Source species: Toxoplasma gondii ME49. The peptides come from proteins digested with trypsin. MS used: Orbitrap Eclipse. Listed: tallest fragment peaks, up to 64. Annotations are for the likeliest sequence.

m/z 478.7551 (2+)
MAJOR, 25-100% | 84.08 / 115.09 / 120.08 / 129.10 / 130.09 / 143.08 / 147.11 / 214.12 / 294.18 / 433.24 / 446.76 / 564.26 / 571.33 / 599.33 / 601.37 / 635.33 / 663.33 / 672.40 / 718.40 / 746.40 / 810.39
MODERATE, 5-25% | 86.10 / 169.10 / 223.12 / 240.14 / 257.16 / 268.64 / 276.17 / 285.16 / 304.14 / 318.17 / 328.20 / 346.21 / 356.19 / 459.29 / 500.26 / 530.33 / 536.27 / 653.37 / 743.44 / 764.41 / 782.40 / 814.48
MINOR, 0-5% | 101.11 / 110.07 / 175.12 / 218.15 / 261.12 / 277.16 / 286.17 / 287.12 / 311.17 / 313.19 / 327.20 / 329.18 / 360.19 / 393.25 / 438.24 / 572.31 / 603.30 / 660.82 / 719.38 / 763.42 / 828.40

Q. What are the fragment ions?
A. 147.11 y1+ +K; 294.18 y2+ +F; 393.25 y3+ +V; 653.37 y5+ +PY; 304.14 b2+ +M(+15.99)R; 564.26 b4+ +PY; 663.33 b5+ +V; 810.39 b6+ +F; 129.10 y1-H2O+; 130.09 y1-NH3+; 276.17 y2-H2O+; 277.16 y2-NH3+; 287.12 b2-NH3+; 500.26 b4-CH4SO+; 599.33 b5-CH4SO+; 746.40 b6-CH4SO+; 536.27 a4+; 635.33 a5+; 782.40 a6+; 446.76 parent-CH4SO++; 360.19 int PYV; 84.08 imm(K-NH3); 101.11 imm(K); 120.08 imm(F)

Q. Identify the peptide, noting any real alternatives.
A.
1. M(+15.99)RPYVFK (confidence 99%)

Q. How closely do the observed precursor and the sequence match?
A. Error +0.7 ppm vs. calculated m/z 478.7548.